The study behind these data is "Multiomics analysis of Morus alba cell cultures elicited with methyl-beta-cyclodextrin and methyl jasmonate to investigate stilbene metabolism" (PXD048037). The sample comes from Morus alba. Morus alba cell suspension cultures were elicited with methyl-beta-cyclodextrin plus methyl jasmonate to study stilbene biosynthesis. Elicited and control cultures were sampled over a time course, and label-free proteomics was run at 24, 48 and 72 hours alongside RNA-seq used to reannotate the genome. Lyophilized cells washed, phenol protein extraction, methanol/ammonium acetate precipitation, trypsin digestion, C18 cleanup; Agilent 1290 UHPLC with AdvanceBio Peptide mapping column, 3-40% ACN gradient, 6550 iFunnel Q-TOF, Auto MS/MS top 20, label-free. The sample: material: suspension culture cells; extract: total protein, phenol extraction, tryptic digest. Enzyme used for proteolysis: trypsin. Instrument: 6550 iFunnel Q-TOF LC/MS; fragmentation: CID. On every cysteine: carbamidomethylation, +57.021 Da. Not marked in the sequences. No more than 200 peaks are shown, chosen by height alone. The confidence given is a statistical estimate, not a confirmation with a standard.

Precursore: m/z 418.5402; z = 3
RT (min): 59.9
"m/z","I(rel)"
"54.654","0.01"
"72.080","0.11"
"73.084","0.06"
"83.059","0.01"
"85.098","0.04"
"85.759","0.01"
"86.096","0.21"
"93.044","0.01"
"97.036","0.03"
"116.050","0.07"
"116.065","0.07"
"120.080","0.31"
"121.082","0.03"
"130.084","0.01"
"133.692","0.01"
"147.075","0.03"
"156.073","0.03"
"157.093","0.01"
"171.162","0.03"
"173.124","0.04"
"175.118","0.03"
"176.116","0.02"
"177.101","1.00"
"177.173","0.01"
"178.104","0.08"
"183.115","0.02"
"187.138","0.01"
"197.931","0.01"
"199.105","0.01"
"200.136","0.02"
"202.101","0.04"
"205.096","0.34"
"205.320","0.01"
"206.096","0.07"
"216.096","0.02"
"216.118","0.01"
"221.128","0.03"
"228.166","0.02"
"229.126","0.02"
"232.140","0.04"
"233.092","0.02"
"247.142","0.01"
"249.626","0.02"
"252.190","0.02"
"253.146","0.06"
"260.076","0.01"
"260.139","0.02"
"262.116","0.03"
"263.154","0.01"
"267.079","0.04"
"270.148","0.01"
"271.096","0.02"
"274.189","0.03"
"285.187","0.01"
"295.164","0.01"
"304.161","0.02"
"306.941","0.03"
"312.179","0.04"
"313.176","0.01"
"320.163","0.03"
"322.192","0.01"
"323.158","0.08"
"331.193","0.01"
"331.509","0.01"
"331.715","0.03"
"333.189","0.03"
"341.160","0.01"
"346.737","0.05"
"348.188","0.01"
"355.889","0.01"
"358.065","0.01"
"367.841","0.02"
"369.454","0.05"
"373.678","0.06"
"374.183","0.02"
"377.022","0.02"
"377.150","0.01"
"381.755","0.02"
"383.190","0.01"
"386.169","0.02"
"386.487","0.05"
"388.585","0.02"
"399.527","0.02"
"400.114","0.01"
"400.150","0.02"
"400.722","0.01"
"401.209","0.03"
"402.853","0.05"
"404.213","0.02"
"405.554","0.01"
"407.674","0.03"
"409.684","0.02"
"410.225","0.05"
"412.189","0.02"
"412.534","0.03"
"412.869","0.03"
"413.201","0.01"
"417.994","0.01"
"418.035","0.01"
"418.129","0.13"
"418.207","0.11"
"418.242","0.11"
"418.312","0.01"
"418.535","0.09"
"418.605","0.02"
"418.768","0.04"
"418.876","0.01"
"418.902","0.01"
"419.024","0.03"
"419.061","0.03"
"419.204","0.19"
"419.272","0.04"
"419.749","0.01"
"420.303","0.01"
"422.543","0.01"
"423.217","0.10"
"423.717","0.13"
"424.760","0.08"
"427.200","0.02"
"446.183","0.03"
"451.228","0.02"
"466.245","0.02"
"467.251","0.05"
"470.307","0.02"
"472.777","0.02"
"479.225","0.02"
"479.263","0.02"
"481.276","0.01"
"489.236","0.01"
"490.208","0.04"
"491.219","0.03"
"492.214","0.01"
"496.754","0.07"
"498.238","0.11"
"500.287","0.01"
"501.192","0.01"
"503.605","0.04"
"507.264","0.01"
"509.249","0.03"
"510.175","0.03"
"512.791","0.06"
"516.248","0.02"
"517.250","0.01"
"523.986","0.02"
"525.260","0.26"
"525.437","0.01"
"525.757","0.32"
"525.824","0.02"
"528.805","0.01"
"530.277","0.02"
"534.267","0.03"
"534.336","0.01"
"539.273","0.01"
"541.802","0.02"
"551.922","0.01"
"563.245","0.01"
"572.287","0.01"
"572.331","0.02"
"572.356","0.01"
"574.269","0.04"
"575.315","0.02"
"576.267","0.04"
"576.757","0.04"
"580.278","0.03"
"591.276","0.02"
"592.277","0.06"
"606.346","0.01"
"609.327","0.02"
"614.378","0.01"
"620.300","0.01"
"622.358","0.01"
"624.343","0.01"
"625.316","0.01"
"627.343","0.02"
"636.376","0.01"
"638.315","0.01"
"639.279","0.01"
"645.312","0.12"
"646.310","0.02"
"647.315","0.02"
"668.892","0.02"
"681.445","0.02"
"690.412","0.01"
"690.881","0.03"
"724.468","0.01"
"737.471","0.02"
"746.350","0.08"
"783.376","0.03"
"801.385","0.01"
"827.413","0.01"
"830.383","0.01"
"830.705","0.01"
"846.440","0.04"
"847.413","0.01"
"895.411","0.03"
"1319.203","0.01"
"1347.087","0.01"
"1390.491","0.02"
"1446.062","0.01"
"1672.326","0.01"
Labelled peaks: 72.080: imm V, 120.080: imm F, 121.082: imm F iso1, 175.118: y1, 177.101: a2, 178.104: a2 iso1, 205.096: b2, 247.142: internal-FV, 249.626: y4++, 262.116: b3, 312.179: y2, 323.158: y5++, 348.188: internal-FVT, 373.678: y6++, 374.183: y6++ iso1, 412.534: precursor-H2O+++, 412.869: precursor-H2O+++ iso1, 413.201: precursor-H2O+++ iso2, 418.535: precursor+++, 423.217: y7++, 427.200: y3, 496.754: y8++, 498.238: y4, 516.248: y9-H2O++, 525.260: y9++, 525.757: y9++ iso1, 645.312: y5, 646.310: y5 iso1, 746.350: y6, 827.413: b8
Peptide call: GFGFVTFADHR
Reliability: very high, 99%
Calculated mass: 1252.5989 Da
Matched intensity: 44%
Backbone bonds with an ion: 9 of 10
Protein: Glycine-rich RNA-binding, abscisic acid-inducible protein (L484_022564, W9R877)
Position in protein: 49-59